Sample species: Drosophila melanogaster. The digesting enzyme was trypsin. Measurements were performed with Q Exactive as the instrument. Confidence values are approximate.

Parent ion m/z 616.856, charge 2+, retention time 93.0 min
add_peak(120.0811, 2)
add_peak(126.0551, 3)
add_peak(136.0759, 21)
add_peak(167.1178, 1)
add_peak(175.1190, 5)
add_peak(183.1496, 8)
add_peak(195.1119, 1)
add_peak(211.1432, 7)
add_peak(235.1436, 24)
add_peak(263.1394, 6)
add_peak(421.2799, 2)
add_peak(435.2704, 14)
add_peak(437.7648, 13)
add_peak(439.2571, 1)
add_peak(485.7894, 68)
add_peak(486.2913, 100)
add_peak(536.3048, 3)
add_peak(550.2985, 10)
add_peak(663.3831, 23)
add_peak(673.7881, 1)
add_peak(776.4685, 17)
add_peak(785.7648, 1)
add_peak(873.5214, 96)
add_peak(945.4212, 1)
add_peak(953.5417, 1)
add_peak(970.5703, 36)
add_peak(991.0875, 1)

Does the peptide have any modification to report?
No.

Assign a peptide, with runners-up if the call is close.
YVPPLLDIFR
Est. probability: 0.99
Competing matches: none

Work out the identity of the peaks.
120.0811: imm F; 136.0759: imm Y; 167.1178: PP-28 internal; 175.1190: y1; 183.1496: PL-28 internal; 195.1119: PP internal; 211.1432: PL internal; 235.1436: a2; 263.1394: b2; 421.2799: PPLL internal; 435.2704: y3; 439.2571: PLLD internal; 485.7894: y8^2; 536.3048: PPLLD internal; 550.2985: y4; 663.3831: y5; 776.4685: y6; 873.5214: y7; 953.5417: y8-17; 970.5703: y8